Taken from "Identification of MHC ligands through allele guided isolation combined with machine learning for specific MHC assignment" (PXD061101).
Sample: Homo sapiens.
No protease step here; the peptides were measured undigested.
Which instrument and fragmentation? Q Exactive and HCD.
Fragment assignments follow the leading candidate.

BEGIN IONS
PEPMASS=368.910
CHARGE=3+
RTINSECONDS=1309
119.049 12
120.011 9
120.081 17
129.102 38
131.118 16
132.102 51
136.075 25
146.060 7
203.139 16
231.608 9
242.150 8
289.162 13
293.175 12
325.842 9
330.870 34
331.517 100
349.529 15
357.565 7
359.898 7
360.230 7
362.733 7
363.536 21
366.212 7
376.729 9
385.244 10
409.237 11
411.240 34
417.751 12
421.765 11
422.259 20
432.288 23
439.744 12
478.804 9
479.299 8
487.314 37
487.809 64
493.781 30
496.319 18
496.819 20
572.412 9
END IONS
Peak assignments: 132.102 (y_1 +L), 203.139 (y_2 +A), 572.412 (y_5 +KKI), 432.288 (y_7(2+) +YK), 496.319 (y_8(2+) +Q), 242.150 (b_2 +LQ), 487.314 (b_8(2+)), 487.809 (y_8-17(2+)), 478.804 (b_8-17(2+)), 136.075 (immonium Y), 496.819 (y_8(2+) 13C)
Ranking:
  LQYKKKIAL (prob. 0.99)
PTMs: none | Monoisotopic mass: 1103.7067 Da | Matched intensity: 36% | Cleavages seen: 5 of 8